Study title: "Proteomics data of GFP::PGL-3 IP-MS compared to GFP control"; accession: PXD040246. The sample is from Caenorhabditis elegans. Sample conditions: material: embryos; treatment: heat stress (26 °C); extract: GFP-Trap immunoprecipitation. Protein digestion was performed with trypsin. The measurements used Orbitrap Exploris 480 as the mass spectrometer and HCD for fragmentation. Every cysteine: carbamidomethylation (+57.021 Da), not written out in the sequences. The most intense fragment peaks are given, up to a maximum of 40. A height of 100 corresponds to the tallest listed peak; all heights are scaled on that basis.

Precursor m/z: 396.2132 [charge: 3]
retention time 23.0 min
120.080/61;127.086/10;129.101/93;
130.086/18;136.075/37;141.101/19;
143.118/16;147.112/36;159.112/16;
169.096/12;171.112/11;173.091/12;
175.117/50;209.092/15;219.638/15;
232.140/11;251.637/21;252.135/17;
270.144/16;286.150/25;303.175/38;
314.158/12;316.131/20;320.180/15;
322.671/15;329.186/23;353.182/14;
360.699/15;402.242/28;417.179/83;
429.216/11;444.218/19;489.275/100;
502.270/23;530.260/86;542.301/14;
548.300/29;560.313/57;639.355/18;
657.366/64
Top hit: TPAM(ox)IPASVQR
Match probability: 99%
Mods: oxidation on M4 | Theoretical neutral mass: 1185.6176 Da | Explained intensity: 62% | Protein: Translational repressor ifet-1 (ifet-1, Q20898) | Neutral mass: 1185.618 Da
Fragment annotation: {"489.275": "y4+", "530.260": "b5+", "417.179": "b4+", "657.366": "y6+", "560.313": "y5+", "175.117": "y1+", "303.175": "y2+", "402.242": "y3+", "286.150": "y2-NH3+", "502.270": "a5+", "329.186": "y6++", "316.131": "internal PAM(ox)", "141.101": "internal PA-CO", "639.355": "y6-H2O+", "252.135": "b3-H2O+", "270.144": "b3+", "320.180": "y6-H2O++", "353.182": "b4-CH4SO+", "542.301": "y5-H2O+", "169.096": "internal PA", "171.112": "a2+", "429.216": "internal PAM(ox)I"}